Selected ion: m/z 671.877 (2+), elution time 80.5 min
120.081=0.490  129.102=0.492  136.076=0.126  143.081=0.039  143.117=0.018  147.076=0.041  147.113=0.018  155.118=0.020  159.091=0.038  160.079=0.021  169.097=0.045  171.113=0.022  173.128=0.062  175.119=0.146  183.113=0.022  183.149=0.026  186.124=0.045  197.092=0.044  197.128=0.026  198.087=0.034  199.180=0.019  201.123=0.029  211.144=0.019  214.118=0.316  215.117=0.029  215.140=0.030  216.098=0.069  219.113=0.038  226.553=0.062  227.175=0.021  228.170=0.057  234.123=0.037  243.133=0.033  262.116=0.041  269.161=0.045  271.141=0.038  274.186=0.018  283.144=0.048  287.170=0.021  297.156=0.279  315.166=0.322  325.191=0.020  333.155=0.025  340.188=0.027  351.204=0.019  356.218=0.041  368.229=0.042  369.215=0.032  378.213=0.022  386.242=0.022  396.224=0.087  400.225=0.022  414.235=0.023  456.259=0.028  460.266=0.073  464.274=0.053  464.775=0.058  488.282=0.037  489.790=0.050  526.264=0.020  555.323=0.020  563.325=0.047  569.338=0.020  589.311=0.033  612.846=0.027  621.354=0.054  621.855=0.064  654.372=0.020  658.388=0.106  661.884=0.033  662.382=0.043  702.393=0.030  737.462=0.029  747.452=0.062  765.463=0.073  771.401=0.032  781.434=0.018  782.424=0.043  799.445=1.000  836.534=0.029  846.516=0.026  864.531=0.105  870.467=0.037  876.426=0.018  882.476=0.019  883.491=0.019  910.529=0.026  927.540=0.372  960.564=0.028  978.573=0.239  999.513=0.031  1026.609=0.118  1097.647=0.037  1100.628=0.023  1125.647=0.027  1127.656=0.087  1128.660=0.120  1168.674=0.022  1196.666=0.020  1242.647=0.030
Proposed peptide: ELGRLPVVNFAAG
Posterior probability: 0.99
Competing matches: none found
Elemental formula: C61H99N17O17; Share of listed intensity explained: 21%; Bonds covered: 8 of 12; Protein: Pyridoxal 5'-phosphate synthase subunit PdxS (pdxS, H9UEX8); Position in protein: 200-212; Species: Fervidobacterium pennivorans; Residues the ladder does not order: E1-L2, G3-R4, P6-V7, A12-G13
Assignments: 147.076 is y2 | 1100.628 is y11 | 243.133 is b2 | 456.259 is b4 | 569.338 is b5 | 765.463 is b7 | 864.531 is b8 | 978.573 is b9 | 489.790 is b9²⁺ | 1125.647 is b10 | 563.325 is b10²⁺ | 1196.666 is b11 | 870.467 is y9-NH3 | 325.191 is b6-NH3²⁺ | 747.452 is b7-H2O | 846.516 is b8-H2O | 960.564 is b9-H2O | 215.140 is a2 | 737.462 is a7 | 836.534 is a8 | 1097.647 is a10 | 120.081 is F immonium

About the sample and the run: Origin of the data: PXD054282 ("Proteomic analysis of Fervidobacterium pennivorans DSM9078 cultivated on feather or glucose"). Species sampled: Fervidobacterium pennivorans DSM 9078. Sample details: strain: DSM 9078; genome: CP003260. Proteins were cut into peptides with trypsin. Measurements were performed with Orbitrap Exploris 480 as the instrument.